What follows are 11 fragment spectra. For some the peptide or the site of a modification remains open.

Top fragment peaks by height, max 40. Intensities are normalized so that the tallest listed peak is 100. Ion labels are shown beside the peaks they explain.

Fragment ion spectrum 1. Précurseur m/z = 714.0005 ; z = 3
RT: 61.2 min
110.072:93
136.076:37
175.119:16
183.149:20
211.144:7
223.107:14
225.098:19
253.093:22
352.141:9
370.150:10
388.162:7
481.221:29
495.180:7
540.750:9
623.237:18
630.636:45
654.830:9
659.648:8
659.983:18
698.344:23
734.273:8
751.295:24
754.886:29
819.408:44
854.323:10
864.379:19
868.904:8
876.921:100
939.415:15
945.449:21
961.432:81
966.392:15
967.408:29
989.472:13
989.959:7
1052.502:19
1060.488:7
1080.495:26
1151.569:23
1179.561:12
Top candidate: no peptide assigned
Neutral mass: 2138.980 Da

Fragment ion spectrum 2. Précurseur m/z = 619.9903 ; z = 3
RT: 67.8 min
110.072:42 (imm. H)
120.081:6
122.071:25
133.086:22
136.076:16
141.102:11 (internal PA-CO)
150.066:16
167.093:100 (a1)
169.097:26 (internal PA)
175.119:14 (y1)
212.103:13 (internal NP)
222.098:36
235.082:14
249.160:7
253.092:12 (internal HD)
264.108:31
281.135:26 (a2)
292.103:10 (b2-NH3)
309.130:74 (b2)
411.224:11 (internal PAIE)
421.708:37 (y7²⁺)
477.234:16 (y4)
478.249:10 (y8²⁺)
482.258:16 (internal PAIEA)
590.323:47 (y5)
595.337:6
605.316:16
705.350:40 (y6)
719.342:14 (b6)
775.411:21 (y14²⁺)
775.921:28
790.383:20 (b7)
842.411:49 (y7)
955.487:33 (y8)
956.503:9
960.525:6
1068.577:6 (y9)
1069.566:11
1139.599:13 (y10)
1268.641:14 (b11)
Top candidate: H(+57.02)NPAIEALLHDLSSQR, probability 0.60; alternatively (+57.02)-HNPAIEALLHDLSSQR, probability 0.15
Neutral mass: 1856.949 Da

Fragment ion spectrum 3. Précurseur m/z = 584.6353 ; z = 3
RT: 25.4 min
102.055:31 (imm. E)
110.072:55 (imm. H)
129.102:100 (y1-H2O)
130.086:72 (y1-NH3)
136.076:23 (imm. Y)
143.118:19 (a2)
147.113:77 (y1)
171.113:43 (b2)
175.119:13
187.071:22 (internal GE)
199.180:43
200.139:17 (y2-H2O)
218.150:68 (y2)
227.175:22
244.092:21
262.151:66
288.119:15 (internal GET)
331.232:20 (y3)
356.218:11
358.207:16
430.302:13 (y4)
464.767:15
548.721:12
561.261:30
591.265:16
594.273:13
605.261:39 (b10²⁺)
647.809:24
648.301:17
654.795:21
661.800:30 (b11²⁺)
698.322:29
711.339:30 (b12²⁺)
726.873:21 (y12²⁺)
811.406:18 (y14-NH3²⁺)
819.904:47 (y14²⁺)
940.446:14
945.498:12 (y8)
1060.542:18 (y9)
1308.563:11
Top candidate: LGETYKDHENIVIAK + a sodium ion in place of a proton (+21.982 Da) (site open), probability 0.90
From protein: Protein disulfide-isomerase (P4HB, P07237)
Neutral mass: 1750.884 Da

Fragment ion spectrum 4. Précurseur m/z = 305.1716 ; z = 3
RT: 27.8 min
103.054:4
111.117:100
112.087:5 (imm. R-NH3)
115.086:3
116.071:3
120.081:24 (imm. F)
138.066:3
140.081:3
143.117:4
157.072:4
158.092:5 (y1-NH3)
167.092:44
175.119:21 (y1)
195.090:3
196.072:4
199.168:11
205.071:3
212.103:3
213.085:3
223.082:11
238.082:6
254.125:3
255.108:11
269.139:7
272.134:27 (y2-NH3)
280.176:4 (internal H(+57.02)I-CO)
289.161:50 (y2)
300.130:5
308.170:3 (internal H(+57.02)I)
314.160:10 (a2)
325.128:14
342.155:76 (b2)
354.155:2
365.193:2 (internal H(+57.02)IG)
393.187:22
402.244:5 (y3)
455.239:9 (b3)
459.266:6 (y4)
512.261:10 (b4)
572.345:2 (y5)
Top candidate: FH(+57.02)IGINR, probability 0.50; alternatively (+57.02)-FHIGINR, probability 0.15; alternatively FH(+57.02)LGINR, probability 0.10
Neutral mass: 912.493 Da

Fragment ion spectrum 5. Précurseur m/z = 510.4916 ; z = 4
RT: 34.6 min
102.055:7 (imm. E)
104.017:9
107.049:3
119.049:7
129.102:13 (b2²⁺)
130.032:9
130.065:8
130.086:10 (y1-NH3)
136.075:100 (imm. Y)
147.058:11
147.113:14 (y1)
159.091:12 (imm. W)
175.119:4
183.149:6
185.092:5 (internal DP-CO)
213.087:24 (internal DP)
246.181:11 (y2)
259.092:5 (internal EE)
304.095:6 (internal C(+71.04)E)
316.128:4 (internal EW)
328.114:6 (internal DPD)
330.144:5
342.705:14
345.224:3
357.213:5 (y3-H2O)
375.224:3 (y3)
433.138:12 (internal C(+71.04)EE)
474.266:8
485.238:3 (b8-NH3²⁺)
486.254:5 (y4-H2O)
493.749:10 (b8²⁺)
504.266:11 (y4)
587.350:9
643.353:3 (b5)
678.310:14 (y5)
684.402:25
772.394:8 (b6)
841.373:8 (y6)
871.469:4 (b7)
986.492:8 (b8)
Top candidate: KKAEWEVDPDYC(+71.04)EEVK, probability 0.90
Modified residues: propionamide on C12
Monoisotopic mass: 2037.9354 Da
Share of listed intensity explained: 72%
From protein: Extracellular serine/threonine protein kinase FAM20C (FAM20C, Q8IXL6)
Neutral mass: 2037.937 Da

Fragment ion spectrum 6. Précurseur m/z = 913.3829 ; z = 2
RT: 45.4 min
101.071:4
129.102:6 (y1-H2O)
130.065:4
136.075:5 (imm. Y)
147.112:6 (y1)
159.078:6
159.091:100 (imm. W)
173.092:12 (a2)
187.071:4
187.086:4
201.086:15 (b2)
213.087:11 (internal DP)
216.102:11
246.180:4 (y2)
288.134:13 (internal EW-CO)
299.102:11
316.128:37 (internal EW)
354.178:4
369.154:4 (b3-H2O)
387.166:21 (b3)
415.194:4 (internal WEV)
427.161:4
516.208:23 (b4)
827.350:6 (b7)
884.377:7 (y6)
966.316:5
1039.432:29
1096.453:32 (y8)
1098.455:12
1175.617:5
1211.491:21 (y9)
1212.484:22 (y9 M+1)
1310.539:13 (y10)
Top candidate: AEWEVDPDYC(+57.02)E(+57.02)EVK, probability 0.25; alternatively AEWEVDPDYC(+57.02)EE(+57.02)VK, probability 0.25; alternatively AEWEVD(+57.02)PDYC(+57.02)EEVK, probability 0.15; alternatively AEWEVDPD(+57.02)YC(+57.02)EEVK, probability 0.10
Neutral mass: 1824.751 Da

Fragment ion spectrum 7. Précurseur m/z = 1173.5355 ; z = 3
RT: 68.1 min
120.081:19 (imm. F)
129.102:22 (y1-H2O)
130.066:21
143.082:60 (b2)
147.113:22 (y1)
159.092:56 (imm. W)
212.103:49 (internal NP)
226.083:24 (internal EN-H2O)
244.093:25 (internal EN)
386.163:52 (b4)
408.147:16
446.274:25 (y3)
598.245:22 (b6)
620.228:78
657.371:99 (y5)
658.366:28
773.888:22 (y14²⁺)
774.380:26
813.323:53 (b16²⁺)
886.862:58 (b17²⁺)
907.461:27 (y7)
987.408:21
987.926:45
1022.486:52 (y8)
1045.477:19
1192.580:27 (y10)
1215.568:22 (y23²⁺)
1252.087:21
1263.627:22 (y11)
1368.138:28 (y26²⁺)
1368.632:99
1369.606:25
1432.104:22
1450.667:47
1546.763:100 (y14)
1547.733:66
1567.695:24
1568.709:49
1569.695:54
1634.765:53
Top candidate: AAENPDWPHAGAEGAEFLSPGEAAVDSYPNWLK with a sodium ion in place of a proton (+21.982 Da); the site is not settled, probability 0.40
Neutral mass: 3517.585 Da

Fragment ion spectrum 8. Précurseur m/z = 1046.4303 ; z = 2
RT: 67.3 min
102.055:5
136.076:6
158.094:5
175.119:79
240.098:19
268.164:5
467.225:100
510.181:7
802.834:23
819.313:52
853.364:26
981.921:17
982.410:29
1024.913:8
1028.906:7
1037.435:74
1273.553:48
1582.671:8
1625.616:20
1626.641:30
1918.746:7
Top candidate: not identified
Neutral mass: 2090.846 Da

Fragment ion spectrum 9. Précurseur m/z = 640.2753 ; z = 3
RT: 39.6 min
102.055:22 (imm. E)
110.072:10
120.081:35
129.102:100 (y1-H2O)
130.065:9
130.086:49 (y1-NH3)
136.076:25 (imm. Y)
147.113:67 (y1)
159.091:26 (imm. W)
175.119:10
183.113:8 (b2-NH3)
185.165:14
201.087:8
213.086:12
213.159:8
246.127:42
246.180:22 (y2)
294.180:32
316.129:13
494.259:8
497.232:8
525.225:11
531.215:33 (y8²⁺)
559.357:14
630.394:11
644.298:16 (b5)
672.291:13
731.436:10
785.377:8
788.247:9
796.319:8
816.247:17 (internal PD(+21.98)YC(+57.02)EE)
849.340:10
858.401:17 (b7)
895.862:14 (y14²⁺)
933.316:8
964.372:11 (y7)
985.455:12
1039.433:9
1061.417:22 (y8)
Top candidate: KAEWEVDPDYC(+57.02)EEVK with a sodium ion in place of a proton (+21.982 Da); the site is not settled, probability 0.40
Neutral mass: 1917.804 Da

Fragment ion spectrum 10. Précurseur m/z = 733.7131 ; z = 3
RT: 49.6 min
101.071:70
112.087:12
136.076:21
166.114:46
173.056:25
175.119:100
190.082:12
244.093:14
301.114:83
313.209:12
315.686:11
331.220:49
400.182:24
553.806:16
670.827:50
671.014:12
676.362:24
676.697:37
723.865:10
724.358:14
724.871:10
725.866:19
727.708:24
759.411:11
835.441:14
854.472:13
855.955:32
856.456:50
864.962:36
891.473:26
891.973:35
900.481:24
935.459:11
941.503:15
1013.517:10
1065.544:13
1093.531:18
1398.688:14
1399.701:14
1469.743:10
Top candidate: no reliable match
Neutral mass: 2198.117 Da

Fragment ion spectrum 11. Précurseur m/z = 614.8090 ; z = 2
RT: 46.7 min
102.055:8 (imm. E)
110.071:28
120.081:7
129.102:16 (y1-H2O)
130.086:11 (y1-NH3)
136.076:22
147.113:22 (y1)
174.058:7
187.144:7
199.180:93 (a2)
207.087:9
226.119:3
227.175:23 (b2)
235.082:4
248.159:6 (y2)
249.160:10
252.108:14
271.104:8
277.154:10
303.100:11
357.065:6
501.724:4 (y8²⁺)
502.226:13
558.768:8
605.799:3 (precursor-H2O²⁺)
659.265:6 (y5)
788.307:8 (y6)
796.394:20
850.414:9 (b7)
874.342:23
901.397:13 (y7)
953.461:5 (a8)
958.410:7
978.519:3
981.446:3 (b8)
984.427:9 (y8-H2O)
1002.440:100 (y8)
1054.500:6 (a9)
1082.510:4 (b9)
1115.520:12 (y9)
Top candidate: LITLEEEMTK + a sodium ion in place of a proton (+21.982 Da) (site open), probability 0.90
From protein: Protein disulfide-isomerase (P4HB, P07237)
Neutral mass: 1227.603 Da

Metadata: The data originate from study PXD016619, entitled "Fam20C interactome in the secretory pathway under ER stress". Species sampled: Homo sapiens. The protein sample was treated with trypsin for digestion. The spectra come from Q Exactive, and fragmentation was by HCD.